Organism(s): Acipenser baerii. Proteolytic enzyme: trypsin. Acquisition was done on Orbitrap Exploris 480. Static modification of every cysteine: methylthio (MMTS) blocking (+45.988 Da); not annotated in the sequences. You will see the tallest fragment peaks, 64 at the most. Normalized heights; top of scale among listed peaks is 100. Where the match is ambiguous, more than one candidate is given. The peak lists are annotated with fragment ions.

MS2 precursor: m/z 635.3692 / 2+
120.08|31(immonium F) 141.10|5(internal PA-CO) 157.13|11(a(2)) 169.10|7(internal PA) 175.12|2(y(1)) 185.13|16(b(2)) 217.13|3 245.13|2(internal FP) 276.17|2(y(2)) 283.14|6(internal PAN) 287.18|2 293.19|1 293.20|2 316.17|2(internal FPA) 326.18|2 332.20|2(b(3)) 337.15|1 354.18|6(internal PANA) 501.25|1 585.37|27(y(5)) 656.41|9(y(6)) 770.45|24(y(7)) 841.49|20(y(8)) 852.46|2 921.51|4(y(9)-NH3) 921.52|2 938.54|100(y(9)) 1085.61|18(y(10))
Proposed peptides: {"ALFPANAPVITR": 0.99}
Modifications: none
Formula: C59H96N16O15
Calculated mass: 1268.7241 Da
Explained intensity: 95%
Backbone bonds with an ion: 8 of 11
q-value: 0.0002
Protein match: Zona pellucida AX (ZPAX, A0A1S6PDB2)
Protein positions: 553-564
Measured neutral mass: 1268.724 Da
Order not fixed by the main ion series: A1-L2, P8-I10